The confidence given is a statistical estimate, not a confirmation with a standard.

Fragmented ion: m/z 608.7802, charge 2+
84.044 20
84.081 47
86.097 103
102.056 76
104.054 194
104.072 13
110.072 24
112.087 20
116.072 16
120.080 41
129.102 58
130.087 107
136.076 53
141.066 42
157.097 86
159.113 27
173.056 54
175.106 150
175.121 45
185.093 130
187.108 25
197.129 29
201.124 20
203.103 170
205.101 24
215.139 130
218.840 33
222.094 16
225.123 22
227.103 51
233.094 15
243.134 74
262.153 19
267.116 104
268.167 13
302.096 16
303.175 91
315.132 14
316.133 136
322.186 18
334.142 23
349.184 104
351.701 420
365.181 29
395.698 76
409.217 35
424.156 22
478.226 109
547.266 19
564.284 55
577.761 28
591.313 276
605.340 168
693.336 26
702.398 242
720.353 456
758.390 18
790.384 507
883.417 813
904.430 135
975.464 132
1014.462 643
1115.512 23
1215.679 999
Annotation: 175.121 -> y1 +R, 262.153 -> y2 +S, 349.184 -> y3 +S, 478.226 -> y4 +E, 591.313 -> y5 +L, 720.353 -> y6 +E, 883.417 -> y7 +Y, 1014.462 -> y8 +M, 1115.512 -> y9 +T, 203.103 -> b2 +TT, 334.142 -> b3 +M, 185.093 -> b2-H2O, 316.133 -> b3-H2O, 175.106 -> a2, 205.101 -> int TM-CO, 215.139 -> int EL-CO, 225.123 -> int EL-H2O, 233.094 -> int TM, 243.134 -> int EL, 424.156 -> int MYE, 84.044 -> immonium E-H2O, 86.097 -> immonium L/I, 102.056 -> immonium E, 104.054 -> immonium M, 112.087 -> immonium R-NH3, 136.076 -> immonium Y
Best match: TTMYELESSR
ID confidence: secure
Modified residues: none; Chemical formula: C50H81N13O20S; Explained intensity: 50%; Bonds covered: 9 of 9; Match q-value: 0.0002; Protein: Trafficking protein particle complex subunit 12 (TRAPPC12, Q8WVT3); Protein positions: 698-707; Protein's organism: Homo sapiens; Precursor neutral mass: 1215.546 Da

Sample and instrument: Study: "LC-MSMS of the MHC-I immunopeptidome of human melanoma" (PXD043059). In terms of species, the sample is from Homo sapiens. Sample conditions: extract: MHC class I immunoprecipitated peptides. Sample preparation did not include digestion with a protease. MS instrument: orbitrap.